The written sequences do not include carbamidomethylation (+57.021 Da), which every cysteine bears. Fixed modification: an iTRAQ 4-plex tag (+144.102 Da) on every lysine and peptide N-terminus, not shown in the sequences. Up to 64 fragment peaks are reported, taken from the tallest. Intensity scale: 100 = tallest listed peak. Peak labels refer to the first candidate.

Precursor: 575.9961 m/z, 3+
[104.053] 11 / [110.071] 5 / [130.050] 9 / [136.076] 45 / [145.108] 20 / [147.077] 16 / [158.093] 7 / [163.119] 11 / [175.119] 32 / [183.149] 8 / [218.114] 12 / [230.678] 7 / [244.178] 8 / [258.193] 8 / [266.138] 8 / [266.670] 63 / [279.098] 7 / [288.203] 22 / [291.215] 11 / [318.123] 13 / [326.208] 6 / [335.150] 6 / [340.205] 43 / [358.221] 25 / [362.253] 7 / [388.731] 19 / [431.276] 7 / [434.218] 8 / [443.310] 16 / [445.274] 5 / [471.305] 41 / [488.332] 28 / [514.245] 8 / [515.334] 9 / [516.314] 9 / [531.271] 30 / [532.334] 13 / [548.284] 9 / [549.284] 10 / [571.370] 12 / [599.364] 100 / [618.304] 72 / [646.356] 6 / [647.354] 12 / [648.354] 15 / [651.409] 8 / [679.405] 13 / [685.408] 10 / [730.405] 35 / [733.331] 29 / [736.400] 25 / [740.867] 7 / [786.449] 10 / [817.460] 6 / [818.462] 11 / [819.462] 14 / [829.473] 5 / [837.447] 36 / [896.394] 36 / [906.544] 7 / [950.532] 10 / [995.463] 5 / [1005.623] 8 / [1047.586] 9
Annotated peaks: y1 +R at 175.119, y2 +L at 288.203, y4 +VE at 516.314, y6 +GY at 736.400, y7 +T at 837.447, y8 +L at 950.532, y9 +P at 1047.586, b2 +KD at 532.334, b2^2 at 266.670, b3 +F at 679.405, b3^2 at 340.205, b4^2 +P at 388.731, b5^2 +L at 445.274, y1-NH3 at 158.093, a3 at 651.409, Imm-Y at 136.076, intact tag at 145.108
Peptide call: KDFPLTGYVELR (confident, 99%)
Share of listed intensity explained: 34% | Backbone bonds with an ion: 8 of 11 | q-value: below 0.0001 | From protein: NADH dehydrogenase [ubiquinone] iron-sulfur protein 3, mitochondrial (Ndufs3, Q9DCT2) | Protein positions: 199-210 | Order taken from the database: K1-D2, G7-Y8, V9-E10

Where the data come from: Sample: Mus musculus. Experimental condition: material: sperm; itraq mix: Cmtm4 knockout and wild type. Protease: trypsin. Tandem mass spectra were obtained on Q Exactive.